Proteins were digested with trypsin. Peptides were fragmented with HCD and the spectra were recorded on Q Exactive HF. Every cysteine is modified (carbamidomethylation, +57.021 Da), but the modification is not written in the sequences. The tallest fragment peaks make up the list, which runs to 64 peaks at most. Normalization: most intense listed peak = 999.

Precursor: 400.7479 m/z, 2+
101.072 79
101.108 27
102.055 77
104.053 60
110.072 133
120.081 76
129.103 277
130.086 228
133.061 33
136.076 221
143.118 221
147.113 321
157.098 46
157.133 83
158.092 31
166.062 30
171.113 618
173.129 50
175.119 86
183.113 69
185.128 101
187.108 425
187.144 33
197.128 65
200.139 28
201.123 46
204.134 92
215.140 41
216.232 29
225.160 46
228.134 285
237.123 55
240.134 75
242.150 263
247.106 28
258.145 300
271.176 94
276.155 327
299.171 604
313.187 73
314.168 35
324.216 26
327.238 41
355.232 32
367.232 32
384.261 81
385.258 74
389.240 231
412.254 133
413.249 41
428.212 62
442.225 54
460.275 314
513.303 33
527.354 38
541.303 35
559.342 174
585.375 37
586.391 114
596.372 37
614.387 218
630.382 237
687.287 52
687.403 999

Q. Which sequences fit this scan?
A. IGAVAIEK - 99%

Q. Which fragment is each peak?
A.
m/z 101.108: immonium K
m/z 102.055: immonium E
m/z 129.103: y1-H2O
m/z 130.086: y1-NH3
m/z 143.118: a2
m/z 147.113: y1
m/z 157.133: int AI-CO
m/z 171.113: b2
m/z 185.128: int AI
m/z 228.134: int GAV
m/z 242.150: b3
m/z 258.145: y2-H2O
m/z 276.155: y2
m/z 299.171: int GAVA
m/z 314.168: int AIE
m/z 355.232: int AVAI
m/z 384.261: a5
m/z 389.240: y3
m/z 412.254: b5
m/z 460.275: y4
m/z 559.342: y5
m/z 630.382: y6
m/z 687.403: y7

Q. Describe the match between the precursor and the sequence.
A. Error +1.1 ppm vs. calculated m/z 400.7475.

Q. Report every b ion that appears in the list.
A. b2, b3 and b5.

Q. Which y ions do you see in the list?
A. y1, y2, y3, y4, y5, y6 and y7.

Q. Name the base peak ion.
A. m/z 687.403 is labelled y7, which refers to the last 7 residues (GAVAIEK), charge 1+.